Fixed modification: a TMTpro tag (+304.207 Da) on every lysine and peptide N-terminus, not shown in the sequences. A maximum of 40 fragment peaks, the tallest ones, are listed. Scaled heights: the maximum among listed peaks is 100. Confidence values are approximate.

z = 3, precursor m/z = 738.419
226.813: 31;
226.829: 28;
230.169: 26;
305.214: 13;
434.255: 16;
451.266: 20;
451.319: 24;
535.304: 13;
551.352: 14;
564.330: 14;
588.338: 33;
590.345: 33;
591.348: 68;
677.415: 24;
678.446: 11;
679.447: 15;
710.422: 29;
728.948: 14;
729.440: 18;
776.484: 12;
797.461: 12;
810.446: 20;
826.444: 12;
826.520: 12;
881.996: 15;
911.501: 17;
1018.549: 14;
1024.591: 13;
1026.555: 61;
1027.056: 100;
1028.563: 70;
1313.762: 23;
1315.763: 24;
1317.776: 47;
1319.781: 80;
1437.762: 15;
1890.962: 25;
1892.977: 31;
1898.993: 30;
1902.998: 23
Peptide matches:
1) STALVFDKYELYR	strong
Chemical formula: C91[13C]14H163N19[15N]4O28; Theoretical neutral mass: 2212.2389 Da; Cleavages seen: 6 of 12; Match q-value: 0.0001; Taxon: Bdellovibrio bacteriovorus; Precursor neutral mass: 2212.235 Da; Order not shown by the fragments: T2-A3, F6-D7, K8-E10, L11-R13
Fragment matches: {"y6 2+": 588.338, "b4": 677.415, "y3": 451.266, "y12 2+": 911.501, "y8": 1437.762, "b10 2+": 881.996, "b3": 564.330, "cleaved tag": 305.214, "b5": 776.484}

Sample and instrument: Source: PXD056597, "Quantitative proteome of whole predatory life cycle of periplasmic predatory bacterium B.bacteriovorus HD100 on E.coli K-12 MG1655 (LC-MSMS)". The sample is from Bdellovibrio bacteriovorus HD100. Enzyme used for proteolysis: trypsin. MS/MS acquired on Orbitrap Fusion Lumos.